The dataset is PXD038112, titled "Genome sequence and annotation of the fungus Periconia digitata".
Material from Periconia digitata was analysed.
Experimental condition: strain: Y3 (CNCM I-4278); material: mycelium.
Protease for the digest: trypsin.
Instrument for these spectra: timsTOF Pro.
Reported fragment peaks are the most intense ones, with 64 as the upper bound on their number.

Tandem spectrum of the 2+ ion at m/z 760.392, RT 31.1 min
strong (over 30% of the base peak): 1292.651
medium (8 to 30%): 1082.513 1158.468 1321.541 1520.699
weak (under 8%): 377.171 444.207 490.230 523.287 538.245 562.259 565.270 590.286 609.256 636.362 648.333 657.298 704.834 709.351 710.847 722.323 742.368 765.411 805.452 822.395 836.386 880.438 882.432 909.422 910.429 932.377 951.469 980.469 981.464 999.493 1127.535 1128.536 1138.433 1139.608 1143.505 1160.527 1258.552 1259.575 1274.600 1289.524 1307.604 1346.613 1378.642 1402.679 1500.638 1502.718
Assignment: VQPIMADEIQTFK
How sure: 99%
Other possibilities: none in contention
Modifications: none | Elemental formula: C68H110N16O21S | Theoretical neutral mass: 1518.7752 Da | Explained intensity: 49% | Bond coverage: 8 of 12 | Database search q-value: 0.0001 | Taxon: Periconia digitata
Assigned peaks:
m/z 523.287: y4
m/z 636.362: y5
m/z 765.411: y6
m/z 880.438: y7
m/z 951.469: y8
m/z 1082.513: y9
m/z 1292.651: y11
m/z 710.847: y12++
m/z 1402.679: y12-H2O
m/z 980.469: b9-NH3